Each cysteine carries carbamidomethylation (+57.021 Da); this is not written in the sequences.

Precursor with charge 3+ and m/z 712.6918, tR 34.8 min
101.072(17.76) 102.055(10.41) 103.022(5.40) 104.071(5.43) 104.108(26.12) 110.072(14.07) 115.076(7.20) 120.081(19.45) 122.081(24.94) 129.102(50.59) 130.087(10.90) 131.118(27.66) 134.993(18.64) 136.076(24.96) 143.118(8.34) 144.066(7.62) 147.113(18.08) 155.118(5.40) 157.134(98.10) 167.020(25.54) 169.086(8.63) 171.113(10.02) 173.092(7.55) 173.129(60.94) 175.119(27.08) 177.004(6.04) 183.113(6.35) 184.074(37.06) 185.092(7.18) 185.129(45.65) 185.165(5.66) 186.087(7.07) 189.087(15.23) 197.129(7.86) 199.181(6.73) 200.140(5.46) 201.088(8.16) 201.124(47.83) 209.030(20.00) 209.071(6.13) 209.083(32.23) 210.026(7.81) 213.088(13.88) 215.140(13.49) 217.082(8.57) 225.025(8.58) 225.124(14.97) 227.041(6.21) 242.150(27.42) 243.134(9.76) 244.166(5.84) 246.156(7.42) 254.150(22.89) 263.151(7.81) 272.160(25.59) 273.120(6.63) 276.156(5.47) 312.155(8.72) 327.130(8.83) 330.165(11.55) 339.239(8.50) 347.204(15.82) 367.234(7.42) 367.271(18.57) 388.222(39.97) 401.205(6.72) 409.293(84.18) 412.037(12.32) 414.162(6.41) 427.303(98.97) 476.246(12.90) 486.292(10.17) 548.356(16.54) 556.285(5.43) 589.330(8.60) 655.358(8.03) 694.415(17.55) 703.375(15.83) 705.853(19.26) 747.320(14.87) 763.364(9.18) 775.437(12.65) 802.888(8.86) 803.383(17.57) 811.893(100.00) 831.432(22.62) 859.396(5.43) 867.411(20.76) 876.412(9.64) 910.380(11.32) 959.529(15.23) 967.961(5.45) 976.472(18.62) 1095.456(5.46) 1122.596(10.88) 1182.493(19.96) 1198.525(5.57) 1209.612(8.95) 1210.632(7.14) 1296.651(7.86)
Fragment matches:
811.893	y14^2+
157.134	a2
185.129	b2
175.119	y1
272.160	b3
136.076	imm Y
254.150	b3-H2O
831.432	y7
867.411	y15-H2O^2+
705.853	y12^2+
976.472	y17^2+
101.072	imm Q
803.383	y14-NH3^2+
703.375	y6
347.204	y3
959.529	y8
476.246	y4
330.165	int SLE
1122.596	y9
102.055	imm E
876.412	y15^2+
763.364	y13^2+
1209.612	y10
802.888	y14-H2O^2+
327.130	int PDN
312.155	int SLE-H2O
589.330	y5
1296.651	y11
246.156	y2
367.234	b4-H2O
414.162	int PDNS
244.166	a3
967.961	y17-NH3^2+
Best candidate: ALSLEPDNSSYKQNLETAR (99%)
Mods: none
Monoisotopic mass: 2135.0495 Da
Bond coverage: 17 of 18
Observed mass: 2135.054 Da
Stretches of unproven order: A1-L2

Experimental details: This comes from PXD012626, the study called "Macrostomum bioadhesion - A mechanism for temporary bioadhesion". The sample was obtained from Macrostomum lignano. The study identifies the proteins behind temporary adhesion in the flatworm Macrostomum lignano. Adhesive footprints from intact and tail-amputated worms, deglycosylated tail tissue, and lectin PNA pull-downs with blocked-lectin controls were analysed by LC-MS/MS after digestion with different proteases. Protease: trypsin. Spectra were acquired by HCD fragmentation; the instrument was Q Exactive.